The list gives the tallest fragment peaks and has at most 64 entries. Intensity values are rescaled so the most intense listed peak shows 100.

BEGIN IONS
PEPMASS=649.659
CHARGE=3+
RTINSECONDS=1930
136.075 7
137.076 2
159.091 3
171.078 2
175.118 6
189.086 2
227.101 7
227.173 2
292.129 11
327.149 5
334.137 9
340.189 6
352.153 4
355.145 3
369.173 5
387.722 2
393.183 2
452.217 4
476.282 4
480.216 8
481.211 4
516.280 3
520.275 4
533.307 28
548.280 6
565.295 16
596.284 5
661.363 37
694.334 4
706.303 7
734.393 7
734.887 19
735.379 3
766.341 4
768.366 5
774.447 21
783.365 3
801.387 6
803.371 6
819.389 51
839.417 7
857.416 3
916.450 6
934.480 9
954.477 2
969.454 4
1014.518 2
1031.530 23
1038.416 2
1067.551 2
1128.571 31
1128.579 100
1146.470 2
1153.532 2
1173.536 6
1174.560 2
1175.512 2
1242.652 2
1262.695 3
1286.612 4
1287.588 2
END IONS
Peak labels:
ion	m/z
y1	175.118
y4	476.282
y5	533.307
y6	661.363
y7	774.447
y7(2+)	387.722
y8	934.480
y9	1031.530
y10	1128.579
y13(2+)	734.393
b2	189.086
b3	352.153
b4	480.216
b6	706.303
b7	819.389
b8	916.450
b10	1173.536
b11	1286.612
y5-NH3	516.280
y9-NH3	1014.518
b2-H2O	171.078
b3-H2O	334.137
b7-H2O	801.387
a4	452.217
int. PE	227.101
int. YQ	292.129
int. PEL	340.189
int. PPC(+57.02)	355.145
int. PPC(+57.02)LQ	596.284
immonium Y	136.075
Interpretation: STYQPELPPC(+57.02)LQGTTVR (0.99)
Modifications: carbamidomethylation on C10
Theoretical neutral mass: 1945.9568 Da
Bonds covered: 12 of 16
Organism: Actinidia chinensis
Neutral mass: 1945.955 Da

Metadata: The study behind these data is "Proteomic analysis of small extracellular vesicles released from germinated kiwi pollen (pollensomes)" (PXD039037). Sample from Actinidia chinensis. Sample details: material: extracellular vesicles from pollen; treatment: germinated pollen; medium: germination medium (10% sucrose, boric acid, calcium nitrate). Proteins were subjected to digestion with trypsin. Tandem mass spectra were obtained on TripleTOF 6600.